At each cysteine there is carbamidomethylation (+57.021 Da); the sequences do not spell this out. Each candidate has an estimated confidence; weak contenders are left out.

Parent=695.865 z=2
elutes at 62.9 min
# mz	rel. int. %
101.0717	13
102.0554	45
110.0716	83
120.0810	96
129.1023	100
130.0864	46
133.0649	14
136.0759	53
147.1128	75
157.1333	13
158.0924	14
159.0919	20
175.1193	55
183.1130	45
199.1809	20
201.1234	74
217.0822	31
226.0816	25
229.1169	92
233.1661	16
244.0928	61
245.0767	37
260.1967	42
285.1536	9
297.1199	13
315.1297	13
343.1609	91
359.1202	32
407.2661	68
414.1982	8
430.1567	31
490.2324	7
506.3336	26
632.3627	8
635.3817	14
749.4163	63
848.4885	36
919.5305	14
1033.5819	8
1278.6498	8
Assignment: IDENAVNEVFLK
Estimated confidence: firm, 99%
Intensity explained: 76%
Measured neutral mass: 1389.715 Da
Interpreted peaks: immonium E (102.06); immonium F (120.08); y1-H2O (129.10); y1-NH3 (130.09); y1 (147.11); a2 (201.12); internal DE-CO (217.08); internal EN-H2O (226.08); b2 (229.12); internal EN (244.09); internal DE (245.08); y2 (260.20); internal NAV (285.15); internal ENA-H2O (297.12); internal ENA (315.13); internal VNE (343.16); internal DEN (359.12); y3 (407.27); internal ENAV (414.20); internal DENA (430.16); internal NEVF (490.23); y4 (506.33); y5 (635.38); y6 (749.42); y7 (848.49); y8 (919.53); y9 (1033.58)

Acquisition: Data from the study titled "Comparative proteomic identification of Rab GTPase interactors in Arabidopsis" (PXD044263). The sample was prepared from Arabidopsis thaliana. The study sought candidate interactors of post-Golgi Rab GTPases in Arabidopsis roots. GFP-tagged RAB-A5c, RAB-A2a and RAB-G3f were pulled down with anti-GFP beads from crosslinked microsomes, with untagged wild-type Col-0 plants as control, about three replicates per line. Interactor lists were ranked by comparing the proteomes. Sample conditions: strain: Col-0; material: roots; treatment: naphthyl acetic acid; dose: 5 µM; time: 3 days after treatment (17 days growth); medium: 0.3x Murashige and Skoog, 1% sucrose, liquid; extract: anti-GFP co-immunoprecipitation of crosslinked microsomes. Protease used: trypsin. Run on Q Exactive.